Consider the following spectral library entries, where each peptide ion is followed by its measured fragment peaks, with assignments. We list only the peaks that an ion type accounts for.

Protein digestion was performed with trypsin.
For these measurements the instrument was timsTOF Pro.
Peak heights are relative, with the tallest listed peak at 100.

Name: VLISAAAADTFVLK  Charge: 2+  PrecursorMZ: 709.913
326.24 [6.0%] b3
343.20 [5.3%] internal ISAA
466.30 [5.6%] b5-H2O
555.35 [5.4%] b6
607.38 [14.4%] y5
651.37 [5.5%] y13-H2O++
722.40 [24.6%] y6
793.44 [63.0%] y7
864.48 [47.6%] y8
935.51 [100.0%] y9
1006.55 [63.8%] y10
1093.58 [86.7%] y11
1206.67 [61.6%] y12
Confidence in the match: 99%

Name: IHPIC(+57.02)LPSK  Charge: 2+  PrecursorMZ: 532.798
223.15 [3.4%] a2
234.14 [8.4%] y2
246.12 [10.2%] internal IC(+57.02)-CO
251.15 [20.2%] b2
274.12 [8.6%] internal IC(+57.02)
313.19 [4.7%] y3-H2O
330.19 [5.3%] b3-H2O
331.20 [54.3%] y3
348.20 [5.2%] b3
371.17 [100.0%] internal PIC(+57.02)
426.27 [2.6%] y4-H2O
444.28 [16.3%] y4
461.28 [2.9%] b4
476.26 [6.1%] y8++
484.26 [35.4%] internal PIC(+57.02)L
508.23 [7.4%] internal HPIC(+57.02)
581.31 [6.1%] internal PIC(+57.02)LP
587.28 [4.3%] y5-NH3
593.32 [8.7%] a5
603.30 [42.5%] b5-H2O
621.31 [17.1%] b5
668.34 [2.5%] internal PIC(+57.02)LPS
706.41 [2.2%] a6
717.39 [14.1%] y6
734.40 [3.7%] b6
796.44 [5.1%] y7-H2O
814.45 [86.8%] y7
933.49 [8.5%] y8-H2O
Confidence in the match: 99%

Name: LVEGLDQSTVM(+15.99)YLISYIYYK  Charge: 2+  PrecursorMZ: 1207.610
473.24 [4.2%] y3
512.30 [1.1%] b5
586.32 [1.2%] y4
627.33 [3.6%] b6
749.38 [2.7%] y5
755.39 [3.5%] b7
836.41 [7.3%] y6
842.43 [2.2%] b8
943.47 [2.3%] b9
949.50 [4.4%] y7
1024.53 [1.4%] b10-H2O
1042.54 [1.6%] b10
1062.58 [3.2%] y8
1372.68 [1.6%] y10
1578.80 [1.0%] b14
2073.01 [4.8%] y17
2202.06 [6.2%] y18
2414.20 [100.0%] precursor
Confidence in the match: 99%

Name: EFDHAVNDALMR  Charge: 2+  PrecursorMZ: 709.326
490.28 [6.3%] y4
501.21 [2.3%] a4
505.25 [1.7%] y9-NH3++
511.19 [1.3%] b4-H2O
513.76 [6.8%] y9++
514.26 [8.4%] y9++ 13C
529.20 [7.6%] b4
572.24 [2.1%] a5
600.23 [5.5%] b5
605.31 [3.3%] y5
681.30 [5.3%] b6-H2O
699.31 [2.2%] b6
719.35 [9.4%] y6
818.41 [14.8%] y7
889.45 [23.8%] y8
910.36 [1.8%] b8-H2O
928.37 [3.8%] b8
1026.50 [2.2%] y9
1141.53 [9.2%] y10
1288.60 [4.5%] y11
1417.64 [100.0%] precursor
Confidence in the match: 99%